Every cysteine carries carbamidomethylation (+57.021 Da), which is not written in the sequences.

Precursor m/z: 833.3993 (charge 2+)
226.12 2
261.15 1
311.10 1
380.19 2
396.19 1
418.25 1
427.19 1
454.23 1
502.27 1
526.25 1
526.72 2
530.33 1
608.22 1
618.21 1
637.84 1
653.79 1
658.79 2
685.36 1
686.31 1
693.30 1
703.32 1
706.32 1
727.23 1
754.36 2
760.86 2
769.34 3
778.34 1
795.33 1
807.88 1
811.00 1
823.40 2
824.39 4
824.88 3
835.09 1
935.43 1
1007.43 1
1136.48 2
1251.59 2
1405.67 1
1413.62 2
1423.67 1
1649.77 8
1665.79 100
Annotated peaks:
| m/z | ion |
|---|---|
| 824.39 | prec-18^2 |
| 824.88 | prec-17^2 |
| 769.34 | y(15)^2 |
| 1136.48 | b(11) |
| 1251.59 | y(12) |
| 226.12 | b(2)-17 |
| 703.32 | b(14)^2 |
| 653.79 | b(13)^2 |
| 530.33 | y(5) |
| 1405.67 | b(14) |
| 1423.67 | y(14) |
| 502.27 | b(5) |
Best match: KNTASSESESDLGVNK
Chance of being right: 0.90
Modified residues: none; Elemental formula: C66H112N20O30; Precursor error: -0.8 ppm; Bonds covered: 7 of 15; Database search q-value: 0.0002; From protein: Cylicin-1 (Cylc1, A0A1B0GR13); Protein's organism: Mus musculus; Residues whose order the peaks leave open: T3-A4, S6-D11, L12-G13, N15-K16

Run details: Taxonomy: Mus musculus. Experimental condition: material: sperm from caudal epididymis; time: 8 weeks old; multiplexed genotypes: Tmem232 knockout and wild type. Enzyme used for proteolysis: trypsin. MS used: timsTOF Pro. Fragments with a clear isotope pattern were recalculated as singly charged ions.